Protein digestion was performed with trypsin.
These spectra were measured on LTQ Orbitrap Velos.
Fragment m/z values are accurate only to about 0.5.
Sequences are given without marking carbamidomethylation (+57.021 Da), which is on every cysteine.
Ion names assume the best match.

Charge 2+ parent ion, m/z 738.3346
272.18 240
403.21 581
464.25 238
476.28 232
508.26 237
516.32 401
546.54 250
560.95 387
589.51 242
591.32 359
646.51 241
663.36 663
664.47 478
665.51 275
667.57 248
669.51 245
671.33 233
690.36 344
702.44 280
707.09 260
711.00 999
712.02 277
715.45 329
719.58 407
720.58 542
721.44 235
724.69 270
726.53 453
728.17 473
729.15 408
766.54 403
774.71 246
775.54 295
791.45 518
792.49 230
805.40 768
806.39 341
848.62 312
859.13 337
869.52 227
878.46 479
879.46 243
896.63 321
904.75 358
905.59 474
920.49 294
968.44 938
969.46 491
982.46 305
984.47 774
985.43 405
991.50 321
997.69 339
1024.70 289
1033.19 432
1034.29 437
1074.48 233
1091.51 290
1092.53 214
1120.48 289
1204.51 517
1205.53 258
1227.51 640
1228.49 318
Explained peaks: y_4 476.28, y_5 +D 591.32, y_6 +V 690.36, y_7 +D 805.40, y_7^2 403.21, y_8 +Y 968.44, y_10 +GW(ox) 1227.51, b_4 508.26, b_5 +Y 671.33, y_7+i 806.39, y_8+i 969.46, y_10+i 1228.49
Proposed peptides:
1. FTGW(ox)YDVDLSEK (confidence 0.75)
Precursor neutral mass: 1474.655 Da